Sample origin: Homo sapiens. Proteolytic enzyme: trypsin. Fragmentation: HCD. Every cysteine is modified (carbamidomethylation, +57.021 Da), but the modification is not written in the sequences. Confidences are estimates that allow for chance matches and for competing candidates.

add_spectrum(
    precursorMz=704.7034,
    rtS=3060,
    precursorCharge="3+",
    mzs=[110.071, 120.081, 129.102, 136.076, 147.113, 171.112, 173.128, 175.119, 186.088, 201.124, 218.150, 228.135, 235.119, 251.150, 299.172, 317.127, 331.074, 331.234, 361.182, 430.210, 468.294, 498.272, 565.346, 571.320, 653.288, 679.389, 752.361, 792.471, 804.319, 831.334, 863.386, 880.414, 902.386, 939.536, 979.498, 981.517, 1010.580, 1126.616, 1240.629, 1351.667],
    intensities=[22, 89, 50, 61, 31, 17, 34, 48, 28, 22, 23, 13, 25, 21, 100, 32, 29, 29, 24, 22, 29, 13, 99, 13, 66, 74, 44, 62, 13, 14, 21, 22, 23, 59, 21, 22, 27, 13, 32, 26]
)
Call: LGQMLSIQDDAFINPHLAK via the M+1 peak (confidence 90%)
Mods: none; Calculated mass: 2110.0881 Da; Bond coverage: 13 of 18; From protein: Atypical kinase COQ8A, mitochondrial (COQ8A, Q8NI60); Organism: Homo sapiens
Annotation: 110.071 = imm. H | 120.081 = imm. F | 129.102 = y1-H2O | 147.113 = y1 | 171.112 = b2 | 186.088 = internal GQ | 201.124 = y2-NH3 | 218.150 = y2 | 228.135 = internal IN | 235.119 = internal PH | 251.150 = internal HL | 299.172 = b3 | 317.127 = internal GQM | 331.234 = y3 | 430.210 = b4 | 468.294 = y4 | 565.346 = y5 | 679.389 = y6 | 792.471 = y7 | 939.536 = y8 | 1010.580 = y9 | 1240.629 = y11 | 1351.667 = y12-NH3